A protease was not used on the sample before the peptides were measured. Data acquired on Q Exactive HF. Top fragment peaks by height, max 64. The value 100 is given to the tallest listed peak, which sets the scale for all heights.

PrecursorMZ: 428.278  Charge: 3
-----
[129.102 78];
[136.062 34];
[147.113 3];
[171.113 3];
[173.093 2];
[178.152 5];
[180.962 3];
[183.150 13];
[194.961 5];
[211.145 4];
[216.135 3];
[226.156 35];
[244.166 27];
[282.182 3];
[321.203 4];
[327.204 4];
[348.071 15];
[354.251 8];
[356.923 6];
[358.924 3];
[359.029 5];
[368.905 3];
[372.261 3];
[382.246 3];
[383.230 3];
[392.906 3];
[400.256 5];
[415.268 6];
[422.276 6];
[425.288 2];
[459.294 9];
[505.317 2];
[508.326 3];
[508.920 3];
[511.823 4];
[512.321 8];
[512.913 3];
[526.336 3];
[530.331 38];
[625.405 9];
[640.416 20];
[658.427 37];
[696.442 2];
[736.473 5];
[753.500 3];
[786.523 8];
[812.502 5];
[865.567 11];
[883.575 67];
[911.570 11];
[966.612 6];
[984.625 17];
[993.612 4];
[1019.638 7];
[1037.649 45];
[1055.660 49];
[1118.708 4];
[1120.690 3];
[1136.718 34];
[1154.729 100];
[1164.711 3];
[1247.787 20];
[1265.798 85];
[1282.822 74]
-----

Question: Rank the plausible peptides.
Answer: KVATPKKASKPK
Assignment confidence: 0.99
Lower-ranked matches: none found

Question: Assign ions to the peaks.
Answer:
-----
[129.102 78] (y_1-H2O);
[136.062 34] (none);
[147.113 3] (y_1);
[171.113 3] (VA internal);
[173.093 2] (AT internal);
[178.152 5] (none);
[180.962 3] (none);
[183.150 13] (none);
[194.961 5] (none);
[211.145 4] (b_2-NH3);
[216.135 3] (SK internal);
[226.156 35] (y_2-H2O);
[244.166 27] (y_2);
[282.182 3] (b_3-NH3);
[321.203 4] (y_6-NH3 2+);
[327.204 4] (TPK internal);
[348.071 15] (none);
[354.251 8] (y_3-H2O);
[356.923 6] (none);
[358.924 3] (none);
[359.029 5] (none);
[368.905 3] (none);
[372.261 3] (y_3);
[382.246 3] (b_4-H2O);
[383.230 3] (b_4-NH3);
[392.906 3] (none);
[400.256 5] (b_4);
[415.268 6] (KKAS internal);
[422.276 6] (p-H2O 3+);
[425.288 2] (PKKA internal);
[459.294 9] (y_4);
[505.317 2] (none);
[508.326 3] (none);
[508.920 3] (none);
[511.823 4] (b_10-NH3 2+);
[512.321 8] (y_5-H2O);
[512.913 3] (none);
[526.336 3] (none);
[530.331 38] (y_5);
[625.405 9] (b_6);
[640.416 20] (y_6-H2O);
[658.427 37] (y_6);
[696.442 2] (none);
[736.473 5] (b_7-NH3);
[753.500 3] (b_7);
[786.523 8] (y_7);
[812.502 5] (none);
[865.567 11] (y_8-H2O);
[883.575 67] (y_8);
[911.570 11] (b_9);
[966.612 6] (y_9-H2O);
[984.625 17] (y_9);
[993.612 4] (none);
[1019.638 7] (none);
[1037.649 45] (y_10-H2O);
[1055.660 49] (y_10);
[1118.708 4] (b_11-H2O);
[1120.690 3] (none);
[1136.718 34] (b_11);
[1154.729 100] (y_11);
[1164.711 3] (none);
[1247.787 20] (none);
[1265.798 85] (none);
[1282.822 74] (p)
-----

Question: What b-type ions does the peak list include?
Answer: b4, b6, b7, b9 and b11.